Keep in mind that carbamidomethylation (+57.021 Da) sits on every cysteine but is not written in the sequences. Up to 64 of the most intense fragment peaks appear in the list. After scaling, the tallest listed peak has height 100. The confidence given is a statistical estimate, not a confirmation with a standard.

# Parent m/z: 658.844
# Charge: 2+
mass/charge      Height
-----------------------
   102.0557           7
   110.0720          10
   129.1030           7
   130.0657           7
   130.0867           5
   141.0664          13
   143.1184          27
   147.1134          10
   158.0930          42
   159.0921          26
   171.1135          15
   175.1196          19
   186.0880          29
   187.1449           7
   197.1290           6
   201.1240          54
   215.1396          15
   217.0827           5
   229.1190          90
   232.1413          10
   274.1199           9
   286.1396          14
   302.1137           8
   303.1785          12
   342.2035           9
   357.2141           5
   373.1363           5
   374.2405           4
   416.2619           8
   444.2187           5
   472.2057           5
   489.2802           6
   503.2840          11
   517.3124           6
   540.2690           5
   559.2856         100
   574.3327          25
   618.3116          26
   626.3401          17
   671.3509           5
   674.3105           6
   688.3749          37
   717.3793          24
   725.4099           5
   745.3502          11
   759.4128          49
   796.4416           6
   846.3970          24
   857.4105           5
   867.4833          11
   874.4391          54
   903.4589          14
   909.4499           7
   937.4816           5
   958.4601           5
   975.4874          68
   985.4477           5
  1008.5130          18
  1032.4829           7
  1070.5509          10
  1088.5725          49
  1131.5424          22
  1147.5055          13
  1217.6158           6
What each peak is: 229.12 b2+; 975.49 y10+; 874.44 y9+; 201.12 a2+; 759.41 y8+; 1088.57 y11+; 158.09 y1-NH3+; 688.37 y7+; 186.09 int. AN; 574.33 y6+; 175.12 y1+; 215.14 int. LT; 303.18 y3+; 232.14 y2+; 342.20 b3+; 416.26 y4+; 187.14 int. LT-CO; 102.06 immonium E; 1217.62 y12+; 517.31 y5+; 197.13 int. LT-H2O; 671.35 y7-NH3+; 857.41 y9-NH3+; 217.08 int. TD; 540.27 b5-H2O+; 958.46 y10-NH3+
Leading candidate: VELTDANGTLAGR, high
Modifications: none
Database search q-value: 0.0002
Protein: Styrene monooxygenase StyA (styA1, A0ABY3YZ84)
Protein positions: 267-279
Measured neutral mass: 1315.673 Da
Residues whose order the peaks leave open: none

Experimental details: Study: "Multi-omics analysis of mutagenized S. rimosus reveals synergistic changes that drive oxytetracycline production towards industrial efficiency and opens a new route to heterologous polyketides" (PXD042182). Taxon: Streptomyces rimosus subsp. rimosus. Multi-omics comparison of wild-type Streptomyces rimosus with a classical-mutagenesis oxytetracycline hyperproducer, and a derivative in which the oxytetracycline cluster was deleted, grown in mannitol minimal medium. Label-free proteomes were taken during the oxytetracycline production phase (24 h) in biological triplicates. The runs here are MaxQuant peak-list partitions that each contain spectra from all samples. Sample conditions: material: cells. Digestion enzyme: trypsin. Spectra were acquired on Q Exactive HF. The peak lists were processed by MaxQuant, which moves fragments of known charge to their 1+ m/z.